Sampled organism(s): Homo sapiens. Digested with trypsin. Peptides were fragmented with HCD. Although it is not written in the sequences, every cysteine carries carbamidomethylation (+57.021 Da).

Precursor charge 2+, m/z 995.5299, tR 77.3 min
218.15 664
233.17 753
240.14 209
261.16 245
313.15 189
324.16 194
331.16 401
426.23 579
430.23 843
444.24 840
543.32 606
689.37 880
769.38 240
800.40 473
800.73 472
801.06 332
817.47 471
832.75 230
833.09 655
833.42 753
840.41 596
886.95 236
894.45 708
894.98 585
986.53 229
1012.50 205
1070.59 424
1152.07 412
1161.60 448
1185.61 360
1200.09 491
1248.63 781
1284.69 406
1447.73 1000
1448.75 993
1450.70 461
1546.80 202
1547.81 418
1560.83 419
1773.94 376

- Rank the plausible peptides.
  SDKLVYVDLLREEPDAK (0.99)

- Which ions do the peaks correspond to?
  y2 = 218.15, b3-H2O = 313.15, b3 = 331.16, b4-H2O = 426.23, y4 = 430.23, b4 = 444.24, b5 = 543.32, b15²⁺ = 886.95, precursor-H2O²⁺ = 986.53, y9 = 1070.59, y10 = 1185.61, y11 = 1284.69, y12 = 1447.73, y13 = 1546.80, b13 = 1560.83